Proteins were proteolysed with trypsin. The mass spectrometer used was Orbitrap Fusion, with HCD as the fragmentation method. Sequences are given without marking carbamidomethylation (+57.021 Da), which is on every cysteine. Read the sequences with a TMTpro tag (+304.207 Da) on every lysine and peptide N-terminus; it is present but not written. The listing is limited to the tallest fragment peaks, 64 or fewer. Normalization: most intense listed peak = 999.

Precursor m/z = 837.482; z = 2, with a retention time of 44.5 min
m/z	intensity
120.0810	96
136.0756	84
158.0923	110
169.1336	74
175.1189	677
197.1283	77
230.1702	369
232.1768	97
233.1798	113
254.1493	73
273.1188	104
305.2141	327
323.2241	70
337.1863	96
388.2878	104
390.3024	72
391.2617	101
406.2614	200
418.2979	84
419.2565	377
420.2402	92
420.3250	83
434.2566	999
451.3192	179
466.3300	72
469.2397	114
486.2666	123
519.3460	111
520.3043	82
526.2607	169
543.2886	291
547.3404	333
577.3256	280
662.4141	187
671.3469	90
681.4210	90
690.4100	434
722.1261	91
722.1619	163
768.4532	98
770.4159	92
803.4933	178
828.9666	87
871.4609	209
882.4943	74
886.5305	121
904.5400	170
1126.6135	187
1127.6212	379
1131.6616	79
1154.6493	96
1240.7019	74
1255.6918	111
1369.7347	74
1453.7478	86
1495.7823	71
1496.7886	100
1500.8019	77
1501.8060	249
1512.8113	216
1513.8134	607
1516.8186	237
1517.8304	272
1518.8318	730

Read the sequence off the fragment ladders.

Precursor m/z 837.482 at 2+ works out to 1672.949 Da neutral mass.

y series from the C-terminal end, starting value H2O + H+ (19.018):
y1 175.1189: +156.1011 = R
y ion 486.2666: +311.1477 = unidentified residues
y ion 543.2886: +57.0220 = G
y ion 671.3469: +128.0583 = Q
y ion 770.4159: +99.0690 = V
y ion 871.4609: +101.0450 = T
y ion 1154.6493: +283.1884 = unidentified residues
y ion 1255.6918: +101.0425 = T
Difference between MH+ and the last y ion: 418.26 = N with the terminal +304.21

Starting from a proton (1.007), the b series reads from the N-terminus:
b1 419.2565: +418.2492 = N with the terminal +304.21
b2 520.3043: +101.0478 = T
b3 577.3256: +57.0213 = G
b4 690.4100: +113.0844 = L/I
b5 803.4933: +113.0833 = L/I
b6 904.5400: +101.0467 = T
b8 1131.6616: +227.1216 = tentatively A + R, or L/I + N, or Q + V, order unknown

So far the sequence reads NTGLLTVQG[311.1477 Da]R, with masses in place of the unread parts. I and L are not distinguished.

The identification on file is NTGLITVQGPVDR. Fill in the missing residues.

311.1477 Da is PVD, whose residues add up to 311.148.
Total: 1672.943 Da calculated, 1672.949 Da from the precursor.

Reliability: almost certain
Labelled peaks:
ion	m/z
y1-NH3+	158.0923
y1+	175.1189
internal-GPV	254.1493
y2-NH3+	273.1188
cleaved tag	305.2141
a1+	391.2617
b1+	419.2565
y4-NH3+	469.2397
y4+	486.2666
b2+	520.3043
y5-NH3+	526.2607
y5+	543.2886
b3+	577.3256
a4+	662.4141
y6+	671.3469
b4+	690.4100
y7+	770.4159
b5+	803.4933
p-NH3++	828.9666
y8+	871.4609
b6-H2O+	886.5305
b6+	904.5400
b8+	1131.6616
y11+	1154.6493
y12+	1255.6918